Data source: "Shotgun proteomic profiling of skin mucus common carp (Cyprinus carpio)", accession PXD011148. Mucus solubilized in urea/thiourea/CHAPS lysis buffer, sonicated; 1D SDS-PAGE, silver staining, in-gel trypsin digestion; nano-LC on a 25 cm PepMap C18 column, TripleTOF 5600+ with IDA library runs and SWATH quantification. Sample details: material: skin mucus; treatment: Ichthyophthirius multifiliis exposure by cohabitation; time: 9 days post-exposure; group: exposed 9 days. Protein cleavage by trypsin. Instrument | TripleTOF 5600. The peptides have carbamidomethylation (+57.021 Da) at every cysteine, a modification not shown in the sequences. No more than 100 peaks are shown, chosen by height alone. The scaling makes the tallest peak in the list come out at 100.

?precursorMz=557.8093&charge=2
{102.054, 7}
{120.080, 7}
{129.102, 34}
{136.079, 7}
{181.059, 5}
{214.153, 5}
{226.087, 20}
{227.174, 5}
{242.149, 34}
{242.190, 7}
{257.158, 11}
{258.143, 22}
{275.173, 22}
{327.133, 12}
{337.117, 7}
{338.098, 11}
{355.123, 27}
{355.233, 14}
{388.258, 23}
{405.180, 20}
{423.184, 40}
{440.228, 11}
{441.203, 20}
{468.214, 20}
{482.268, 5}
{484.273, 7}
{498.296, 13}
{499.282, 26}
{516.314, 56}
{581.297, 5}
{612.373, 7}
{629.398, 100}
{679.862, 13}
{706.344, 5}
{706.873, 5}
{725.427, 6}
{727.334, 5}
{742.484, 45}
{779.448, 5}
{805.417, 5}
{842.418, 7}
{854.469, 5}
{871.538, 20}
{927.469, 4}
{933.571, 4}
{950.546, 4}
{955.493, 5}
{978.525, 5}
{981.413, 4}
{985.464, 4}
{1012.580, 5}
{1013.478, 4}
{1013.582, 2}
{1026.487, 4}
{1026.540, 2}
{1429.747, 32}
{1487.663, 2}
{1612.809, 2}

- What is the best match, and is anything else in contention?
  ENEIIQIQK
Confidence: confident, 99%

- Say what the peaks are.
  275.173	y(2)+
388.258	y(3)+
516.314	y(4)+
629.398	y(5)+
742.484	y(6)+
871.538	y(7)+
129.102	y(1)-H2O+
258.143	y(2)-NH3+
499.282	y(4)-NH3+
612.373	y(5)-NH3+
484.273	y(8)-H2O++
226.087	b(2)-H2O+
355.123	b(3)-H2O+
468.214	b(4)-H2O+
581.297	b(5)-H2O+
102.054	a(1)+
242.149	internal IQ
355.233	internal IIQ

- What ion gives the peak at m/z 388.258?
  m/z 388.258 is labelled y(3)+, which refers to the last 3 residues (IQK), charge 1+.

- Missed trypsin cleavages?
  Zero.

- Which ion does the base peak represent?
  Peak at m/z 629.398, assigned y(5)+: the last 5 residues (IQIQK), charge 1+.

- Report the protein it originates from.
  Periplakin (A0A8C1TQK6), residues 990 to 998 (other genes whose proteins hold it: 15).